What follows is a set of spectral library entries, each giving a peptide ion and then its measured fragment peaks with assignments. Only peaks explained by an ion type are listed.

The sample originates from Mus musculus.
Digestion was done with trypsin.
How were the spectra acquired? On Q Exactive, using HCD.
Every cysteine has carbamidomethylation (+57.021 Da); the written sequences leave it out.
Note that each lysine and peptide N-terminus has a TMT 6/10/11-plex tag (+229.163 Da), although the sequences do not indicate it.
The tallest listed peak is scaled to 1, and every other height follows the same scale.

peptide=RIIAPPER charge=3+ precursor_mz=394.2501
112.087 0.212 imm R-NH3
158.092 0.222 y1-NH3
175.119 1.000 y1
193.639 0.362 b1++
230.170 0.553 tag ion
342.241 0.638 b4++
390.768 0.244 b5++
401.214 0.281 y3
481.240 0.124 y4-NH3
482.328 0.263 b2-NH3
498.266 0.427 y4
569.304 0.164 y5
595.412 0.178 b3-NH3
Match probability: 0.99

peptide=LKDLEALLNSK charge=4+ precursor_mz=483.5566
102.055 0.026 imm E
228.134 0.020 int LN
230.170 0.195 tag ion
343.253 0.024 b1
376.275 0.201 y1
408.272 0.469 b3++
463.307 0.265 y2
464.814 0.158 b4++
473.291 0.037 int KD
529.335 1.000 b5++
559.340 0.048 y3-H2O
560.322 0.154 y3-NH3
564.853 0.856 b6++
577.349 0.338 y3
621.395 0.163 b7++
673.406 0.067 y4-NH3
690.433 0.043 y4
1057.663 0.036 b5
1128.700 0.033 b6
Match probability: 0.99